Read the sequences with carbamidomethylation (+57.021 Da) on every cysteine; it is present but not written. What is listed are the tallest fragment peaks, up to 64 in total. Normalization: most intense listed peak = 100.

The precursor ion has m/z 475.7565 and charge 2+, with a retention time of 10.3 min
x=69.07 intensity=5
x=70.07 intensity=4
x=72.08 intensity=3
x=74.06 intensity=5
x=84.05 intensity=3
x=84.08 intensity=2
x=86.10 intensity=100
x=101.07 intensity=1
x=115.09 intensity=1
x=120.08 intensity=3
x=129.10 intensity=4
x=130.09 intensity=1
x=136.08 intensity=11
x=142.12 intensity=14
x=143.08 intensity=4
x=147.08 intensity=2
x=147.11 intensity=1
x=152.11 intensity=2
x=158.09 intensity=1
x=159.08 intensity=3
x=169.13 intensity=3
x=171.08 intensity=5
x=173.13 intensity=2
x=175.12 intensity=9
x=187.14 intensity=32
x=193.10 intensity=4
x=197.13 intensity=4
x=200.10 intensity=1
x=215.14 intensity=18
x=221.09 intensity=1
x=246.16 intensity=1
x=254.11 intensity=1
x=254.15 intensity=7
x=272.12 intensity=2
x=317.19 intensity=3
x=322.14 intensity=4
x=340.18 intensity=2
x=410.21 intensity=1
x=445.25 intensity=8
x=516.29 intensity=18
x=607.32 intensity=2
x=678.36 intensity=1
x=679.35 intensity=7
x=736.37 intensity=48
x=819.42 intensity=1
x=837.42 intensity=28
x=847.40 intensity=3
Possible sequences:
1. ITGYAQAAR 99%
PTMs: none; Chemical formula: C41H67N13O13; Calculated mass: 949.4981 Da; Explained intensity: 84%; Backbone bonds with an ion: 8 of 8; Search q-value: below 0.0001; Protein: acetyl-CoA C-acetyltransferase (MXAN_3791, Q1D5V0); Residues: 277-285; Organism: Myxococcus xanthus; Precursor neutral mass: 949.498 Da
Explained peaks: 74.06 [Imm-T] | 84.05 [Imm-Q-NH3] | 86.10 [Imm-L/I] | 101.07 [Imm-Q] | 115.09 [int. AA-CO] | 136.08 [Imm-Y] | 143.08 [int. AA] | 158.09 [y1-NH3] | 159.08 [int. TG] | 175.12 [y1] | 187.14 [a2] | 193.10 [int. GY-CO] | 197.13 [b2-H2O] | 200.10 [int. AQ] | 215.14 [b2] | 221.09 [int. GY] | 246.16 [y2] | 254.15 [b3-H2O] | 317.19 [y3] | 322.14 [int. TGY] | 340.18 [y6++] | 410.21 [y8-H2O++] | 445.25 [y4] | 516.29 [y5] | 679.35 [y6] | 736.37 [y7] | 819.42 [y8-H2O] | 837.42 [y8]

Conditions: The sample under study is from Myxococcus xanthus DK 1622. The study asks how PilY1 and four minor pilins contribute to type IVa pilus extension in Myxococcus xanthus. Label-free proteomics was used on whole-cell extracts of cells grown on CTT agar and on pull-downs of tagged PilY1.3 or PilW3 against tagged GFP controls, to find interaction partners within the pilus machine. The sample: strain: DK1622 derivative. Proteins were proteolysed with trypsin. Acquired on Q Exactive.